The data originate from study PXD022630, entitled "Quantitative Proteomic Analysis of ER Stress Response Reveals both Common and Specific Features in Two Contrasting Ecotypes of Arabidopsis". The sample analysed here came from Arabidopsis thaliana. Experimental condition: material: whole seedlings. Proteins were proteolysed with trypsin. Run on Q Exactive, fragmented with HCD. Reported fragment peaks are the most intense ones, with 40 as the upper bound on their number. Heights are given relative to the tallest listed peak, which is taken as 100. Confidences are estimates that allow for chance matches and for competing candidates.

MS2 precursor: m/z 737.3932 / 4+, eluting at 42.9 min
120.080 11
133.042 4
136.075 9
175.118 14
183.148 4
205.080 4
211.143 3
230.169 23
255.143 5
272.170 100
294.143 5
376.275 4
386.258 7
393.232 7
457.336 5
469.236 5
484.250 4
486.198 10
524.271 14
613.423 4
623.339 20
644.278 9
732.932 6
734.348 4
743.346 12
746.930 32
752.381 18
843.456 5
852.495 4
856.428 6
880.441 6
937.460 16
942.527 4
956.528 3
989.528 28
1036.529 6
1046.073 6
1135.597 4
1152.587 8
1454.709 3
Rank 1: (+229.16)-YMVEQGVVK(+229.16)PLC(+57.02)DLLVC(+57.02)PDPR (prob. 99%)
Mods: a TMT 6/10/11-plex tag on the N-terminus, a TMT 6/10/11-plex tag on K9, carbamidomethylation on C12 and carbamidomethylation on C17
Chemical formula: C125[13C]8H218N30[15N]2O36S3
Precursor mass error: -4.9 ppm
Intensity explained: 84%
Bonds covered: 16 of 20
Stretches of unproven order: P10-D13, P18-D19
Ion assignments: 133.042 = imm(C(cam)); 136.075 = imm(Y); 175.118 = y1; 183.148 = int PL-28; 211.143 = int PL; 230.169 = intact tag; 255.143 = y2-17; 272.170 = y2; 393.232 = b1; 457.336 = int VK(+229.16); 484.250 = y4; 486.198 = int PLC(+57.02)D; 524.271 = b2; 613.423 = int GVVK(+229.16); 623.339 = b3; 644.278 = y5; 743.346 = y6; 746.930 = b9^2; 752.381 = b4; 856.428 = y7; 880.441 = b5; 937.460 = b6; 989.528 = b13^2; 1036.529 = b7; 1046.073 = b14^2; 1135.597 = b8; 1454.709 = y12